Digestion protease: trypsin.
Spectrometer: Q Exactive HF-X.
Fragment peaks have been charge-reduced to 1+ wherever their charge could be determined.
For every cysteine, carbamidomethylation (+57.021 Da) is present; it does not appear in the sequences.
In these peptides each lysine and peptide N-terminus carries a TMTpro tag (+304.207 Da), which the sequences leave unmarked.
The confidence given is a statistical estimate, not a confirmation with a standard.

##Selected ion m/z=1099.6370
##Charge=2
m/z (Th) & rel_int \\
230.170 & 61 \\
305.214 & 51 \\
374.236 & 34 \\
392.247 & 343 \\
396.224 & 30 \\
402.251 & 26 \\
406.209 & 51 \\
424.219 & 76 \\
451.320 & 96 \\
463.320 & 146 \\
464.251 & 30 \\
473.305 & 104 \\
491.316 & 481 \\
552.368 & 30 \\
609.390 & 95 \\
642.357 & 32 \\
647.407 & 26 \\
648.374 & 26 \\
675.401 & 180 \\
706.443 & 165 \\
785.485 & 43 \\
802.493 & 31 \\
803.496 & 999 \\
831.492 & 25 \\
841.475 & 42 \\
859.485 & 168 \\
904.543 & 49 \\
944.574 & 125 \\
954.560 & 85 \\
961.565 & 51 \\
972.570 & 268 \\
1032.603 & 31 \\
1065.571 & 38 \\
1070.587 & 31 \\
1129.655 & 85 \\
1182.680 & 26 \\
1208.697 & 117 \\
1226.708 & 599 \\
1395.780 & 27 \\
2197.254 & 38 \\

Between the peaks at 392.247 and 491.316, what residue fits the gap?
A difference of 99.069 is observed; it matches valine (V), residue mass 99.068.

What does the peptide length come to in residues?
The peptide has 17 residues.

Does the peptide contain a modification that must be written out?
No reportable modification.

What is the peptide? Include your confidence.
- SVPSPSLPPAGTPPGTK 99%

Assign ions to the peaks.
305.214 = whole tag, 392.247 = b1, 424.219 = internal-PPAGT, 451.320 = y1, 463.320 = a2, 473.305 = b2-H2O, 491.316 = b2, 552.368 = y2, 609.390 = y3, 647.407 = a4, 675.401 = b4, 706.443 = y4, 785.485 = y5-H2O, 803.496 = y5, 831.492 = a6, 841.475 = b6-H2O, 859.485 = b6, 904.543 = y6, 944.574 = a7, 954.560 = b7-H2O, 961.565 = y7, 972.570 = b7, 1032.603 = y8, 1129.655 = y9, 1208.697 = y10-H2O, 1226.708 = y10, 1395.780 = b12

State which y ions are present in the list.
y1, y2, y3, y4, y5, y6, y7, y8, y9 and y10.

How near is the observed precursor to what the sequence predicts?
m/z (calc) = 1099.6375; error = -0.4 ppm.

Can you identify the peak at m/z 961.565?
Identity of m/z 961.565: y7 - the last 7 residues (GTPPGTK), charge 1+.